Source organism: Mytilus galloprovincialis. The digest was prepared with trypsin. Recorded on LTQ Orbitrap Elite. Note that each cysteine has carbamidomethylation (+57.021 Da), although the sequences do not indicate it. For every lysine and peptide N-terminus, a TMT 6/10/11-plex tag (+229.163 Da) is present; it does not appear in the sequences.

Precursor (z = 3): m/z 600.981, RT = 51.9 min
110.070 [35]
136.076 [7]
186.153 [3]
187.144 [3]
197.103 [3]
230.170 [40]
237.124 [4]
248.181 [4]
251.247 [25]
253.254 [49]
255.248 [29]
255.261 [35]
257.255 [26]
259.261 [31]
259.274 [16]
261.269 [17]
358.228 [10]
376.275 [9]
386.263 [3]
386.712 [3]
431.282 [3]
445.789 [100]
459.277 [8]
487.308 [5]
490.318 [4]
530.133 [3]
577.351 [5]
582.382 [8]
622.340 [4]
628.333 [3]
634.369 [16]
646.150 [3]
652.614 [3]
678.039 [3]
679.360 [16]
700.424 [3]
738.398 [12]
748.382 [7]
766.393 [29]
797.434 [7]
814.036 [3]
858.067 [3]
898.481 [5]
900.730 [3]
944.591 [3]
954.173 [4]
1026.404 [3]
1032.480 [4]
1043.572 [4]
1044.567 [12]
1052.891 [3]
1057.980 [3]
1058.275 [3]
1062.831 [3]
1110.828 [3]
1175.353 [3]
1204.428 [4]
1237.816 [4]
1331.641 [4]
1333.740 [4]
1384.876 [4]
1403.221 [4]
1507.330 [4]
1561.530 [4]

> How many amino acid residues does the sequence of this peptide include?
Length: 12 residues.

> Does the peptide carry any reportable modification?
Negative.

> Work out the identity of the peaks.
y1: 376.275
y2: 490.318
y3: 577.351
y4: 634.369
y5: 797.434
y6: 898.481
b1: 358.228
b2: 459.277
b3: 622.340
b4: 679.360
b5: 766.393
b5-H2O: 748.382
a2: 431.282
a5: 738.398
immonium H: 110.070
immonium Y: 136.076
whole tag: 230.170

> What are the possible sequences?
QTYGSHTYGSNK
Est. probability: 99%